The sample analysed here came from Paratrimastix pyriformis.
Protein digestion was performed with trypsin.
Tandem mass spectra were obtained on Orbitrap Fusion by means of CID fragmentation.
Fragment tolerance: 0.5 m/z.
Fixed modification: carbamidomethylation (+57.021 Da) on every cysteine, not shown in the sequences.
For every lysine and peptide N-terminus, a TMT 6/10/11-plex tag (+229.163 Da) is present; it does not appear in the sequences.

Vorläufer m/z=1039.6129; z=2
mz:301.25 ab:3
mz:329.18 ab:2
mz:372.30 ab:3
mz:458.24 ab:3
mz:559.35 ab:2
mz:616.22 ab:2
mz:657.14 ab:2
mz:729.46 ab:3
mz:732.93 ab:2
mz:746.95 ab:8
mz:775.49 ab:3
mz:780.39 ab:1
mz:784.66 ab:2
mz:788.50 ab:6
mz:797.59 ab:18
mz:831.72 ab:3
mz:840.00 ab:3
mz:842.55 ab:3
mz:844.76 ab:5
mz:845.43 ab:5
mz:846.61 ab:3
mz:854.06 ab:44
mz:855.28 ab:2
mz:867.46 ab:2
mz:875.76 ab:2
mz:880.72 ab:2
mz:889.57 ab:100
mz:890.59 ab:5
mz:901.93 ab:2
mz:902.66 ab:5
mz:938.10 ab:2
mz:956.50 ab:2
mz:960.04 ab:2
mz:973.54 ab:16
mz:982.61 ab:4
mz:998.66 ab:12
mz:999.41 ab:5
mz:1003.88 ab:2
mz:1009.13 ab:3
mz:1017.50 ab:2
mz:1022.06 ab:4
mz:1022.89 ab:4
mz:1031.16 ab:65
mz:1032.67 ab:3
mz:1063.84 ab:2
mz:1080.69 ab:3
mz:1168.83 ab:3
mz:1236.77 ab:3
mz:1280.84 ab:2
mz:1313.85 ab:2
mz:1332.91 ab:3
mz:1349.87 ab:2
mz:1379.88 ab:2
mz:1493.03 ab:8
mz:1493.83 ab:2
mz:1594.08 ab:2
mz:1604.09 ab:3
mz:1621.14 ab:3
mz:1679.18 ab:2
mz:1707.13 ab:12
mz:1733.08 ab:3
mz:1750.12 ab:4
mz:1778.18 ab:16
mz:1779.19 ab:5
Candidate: VETGILRPGQVITIAPAN, 99%
Theoretical neutral mass: 2077.2098 Da | Matched intensity: 62% | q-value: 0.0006
Peak identities:
- y(3)+, 301.25
- y(4)+, 372.30
- b(2)+, 458.24
- b(5)+, 729.46
- b(12)++, 746.95
- b(13)++, 797.59
- b(6)+, 842.55
- b(14)++, 854.06
- b(15)++, 889.57
- b(17)++, 973.54
- b(7)+, 998.66
- y(11)+, 1080.69
- y(12)+, 1236.77
- b(10)+, 1280.84
- y(13)-NH3+, 1332.91
- b(11)+, 1379.88
- b(12)+, 1493.03
- b(12)+ 13C, 1493.83
- b(13)+, 1594.08
- y(16)-NH3+, 1604.09
- y(16)+, 1621.14
- b(14)+, 1707.13
- y(17)-NH3+, 1733.08
- b(15)+, 1778.18
- b(15)+ 13C, 1779.19